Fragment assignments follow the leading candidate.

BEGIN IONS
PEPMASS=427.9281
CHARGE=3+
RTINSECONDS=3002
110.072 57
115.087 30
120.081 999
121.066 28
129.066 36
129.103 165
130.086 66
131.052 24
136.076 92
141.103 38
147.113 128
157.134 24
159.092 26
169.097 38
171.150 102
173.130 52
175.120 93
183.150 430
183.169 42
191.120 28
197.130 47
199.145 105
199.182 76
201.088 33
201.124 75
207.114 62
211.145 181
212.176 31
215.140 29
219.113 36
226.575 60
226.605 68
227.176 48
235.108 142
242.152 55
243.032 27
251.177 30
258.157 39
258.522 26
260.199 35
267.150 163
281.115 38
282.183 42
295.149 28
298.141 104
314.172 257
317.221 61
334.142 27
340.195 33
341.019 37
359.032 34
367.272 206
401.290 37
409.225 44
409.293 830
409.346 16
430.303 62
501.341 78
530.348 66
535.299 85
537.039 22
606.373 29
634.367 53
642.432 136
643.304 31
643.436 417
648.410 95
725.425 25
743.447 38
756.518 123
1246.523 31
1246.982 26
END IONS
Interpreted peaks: 147.113 -> y1 +K | 260.199 -> y2 +L | 317.221 -> y3 +G | 430.303 -> y4 +L | 501.341 -> y5 +A | 251.177 -> y5++ | 648.410 -> y6 +F | 535.299 -> b6 | 634.367 -> b7 +V | 129.103 -> y1-H2O | 130.086 -> y1-NH3 | 606.373 -> a7 | 242.152 -> GLA internal | 110.072 -> immonium H | 120.081 -> immonium F
Sequence: VHGLAGVFALGLK
How sure: 0.99
Next best: -
Modified residues: none
Calculated mass: 1280.7605 Da
Order taken from the database: V1-G6

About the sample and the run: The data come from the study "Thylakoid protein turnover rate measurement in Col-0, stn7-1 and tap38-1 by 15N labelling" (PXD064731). The material is from Arabidopsis thaliana. Conditions of this sample: strain: Col-0; genotype: wild type; treatment: 15N metabolic labelling. Proteins were cut into peptides with trypsin. The spectra come from Orbitrap Exploris 240, and fragmentation was by HCD.